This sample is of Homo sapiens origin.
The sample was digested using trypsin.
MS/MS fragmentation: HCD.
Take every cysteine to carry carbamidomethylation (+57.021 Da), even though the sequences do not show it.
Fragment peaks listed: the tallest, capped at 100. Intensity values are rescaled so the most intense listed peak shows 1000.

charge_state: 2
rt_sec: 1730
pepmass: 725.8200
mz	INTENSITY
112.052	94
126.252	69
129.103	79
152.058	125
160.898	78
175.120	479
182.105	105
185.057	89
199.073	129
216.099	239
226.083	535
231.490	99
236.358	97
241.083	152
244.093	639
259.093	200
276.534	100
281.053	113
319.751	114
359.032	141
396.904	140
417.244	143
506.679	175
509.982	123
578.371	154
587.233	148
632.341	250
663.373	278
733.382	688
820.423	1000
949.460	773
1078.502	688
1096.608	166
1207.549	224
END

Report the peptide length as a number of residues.
Residues: 12.

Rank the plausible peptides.
NEEEESTSQIER
Reliability: confident, 99%

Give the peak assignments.
175.120: y1, 417.244: y3, 632.341: y5, 733.382: y6, 820.423: y7, 949.460: y8, 1078.502: y9, 1207.549: y10, 244.093: b2, 226.083: b2-H2O, 216.099: a2, 241.083: internal EE-H2O, 259.093: internal EE